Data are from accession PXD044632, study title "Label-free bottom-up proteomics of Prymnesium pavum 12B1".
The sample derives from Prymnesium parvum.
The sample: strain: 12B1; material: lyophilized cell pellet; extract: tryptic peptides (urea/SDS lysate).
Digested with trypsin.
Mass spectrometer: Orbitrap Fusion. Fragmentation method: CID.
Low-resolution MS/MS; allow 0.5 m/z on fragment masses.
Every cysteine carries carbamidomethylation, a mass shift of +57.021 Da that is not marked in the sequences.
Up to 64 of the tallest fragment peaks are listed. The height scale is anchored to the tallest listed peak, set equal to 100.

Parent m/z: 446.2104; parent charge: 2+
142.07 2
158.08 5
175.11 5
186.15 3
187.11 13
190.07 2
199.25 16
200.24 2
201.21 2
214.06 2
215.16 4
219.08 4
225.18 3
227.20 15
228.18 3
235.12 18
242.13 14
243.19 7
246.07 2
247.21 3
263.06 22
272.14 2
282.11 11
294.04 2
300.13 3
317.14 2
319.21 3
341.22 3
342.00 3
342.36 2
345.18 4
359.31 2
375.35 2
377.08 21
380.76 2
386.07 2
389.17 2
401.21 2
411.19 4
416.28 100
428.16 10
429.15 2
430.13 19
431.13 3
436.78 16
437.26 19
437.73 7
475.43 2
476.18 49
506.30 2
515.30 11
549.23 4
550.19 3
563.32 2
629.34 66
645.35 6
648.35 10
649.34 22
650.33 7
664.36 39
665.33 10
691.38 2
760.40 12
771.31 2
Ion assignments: 175.11 (y1), 319.21 (y3), 416.28 (y4), 515.30 (y5), 629.34 (y6), 760.40 (y7), 380.76 (y7(2+)), 263.06 (b2), 377.08 (b3), 476.18 (b4), 158.08 (y1-NH3), 235.12 (a2), 437.26 (precursor-H2O(2+))
Hits: {"MMNVPGSR": "almost certain, 99%"}
Mods: none | Formula: C35H62N12O11S2 | Monoisotopic mass: 890.4102 Da | Precursor mass error: -4.5 ppm | Intensity explained: 52% | Bond coverage: 6 of 7 | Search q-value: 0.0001 | From protein: Uncharacterized protein (AB1Y20_010296, A0AB34K3Z3) | Position in protein: 191-198 | Taxon: Prymnesium parvum | Precursor neutral mass: 890.406 Da | Order not shown by the fragments: G6-S7